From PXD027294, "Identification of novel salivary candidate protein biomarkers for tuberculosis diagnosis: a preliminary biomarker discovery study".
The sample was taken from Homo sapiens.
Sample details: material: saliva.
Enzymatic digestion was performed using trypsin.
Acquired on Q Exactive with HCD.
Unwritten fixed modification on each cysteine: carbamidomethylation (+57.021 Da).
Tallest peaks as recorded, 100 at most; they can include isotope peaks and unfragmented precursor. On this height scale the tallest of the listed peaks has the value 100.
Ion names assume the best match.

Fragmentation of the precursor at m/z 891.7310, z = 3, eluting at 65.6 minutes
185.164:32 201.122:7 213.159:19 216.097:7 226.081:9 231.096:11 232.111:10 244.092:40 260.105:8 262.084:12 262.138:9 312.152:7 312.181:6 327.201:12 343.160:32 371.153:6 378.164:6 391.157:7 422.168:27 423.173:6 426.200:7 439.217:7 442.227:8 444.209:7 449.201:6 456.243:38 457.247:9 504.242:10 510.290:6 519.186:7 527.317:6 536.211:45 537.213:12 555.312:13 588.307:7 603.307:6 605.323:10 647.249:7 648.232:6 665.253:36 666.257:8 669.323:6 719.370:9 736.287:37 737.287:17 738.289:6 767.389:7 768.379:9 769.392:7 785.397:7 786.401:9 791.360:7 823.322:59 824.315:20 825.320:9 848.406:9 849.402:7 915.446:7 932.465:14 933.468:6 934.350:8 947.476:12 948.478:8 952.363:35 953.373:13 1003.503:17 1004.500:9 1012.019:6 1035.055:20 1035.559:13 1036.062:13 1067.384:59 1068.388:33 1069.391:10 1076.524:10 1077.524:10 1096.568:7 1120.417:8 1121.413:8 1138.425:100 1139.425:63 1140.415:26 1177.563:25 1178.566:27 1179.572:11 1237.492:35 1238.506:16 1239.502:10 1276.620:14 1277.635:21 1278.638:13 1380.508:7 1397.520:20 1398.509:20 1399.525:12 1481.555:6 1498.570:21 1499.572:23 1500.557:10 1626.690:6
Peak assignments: no assignments
Peptide matches: unknown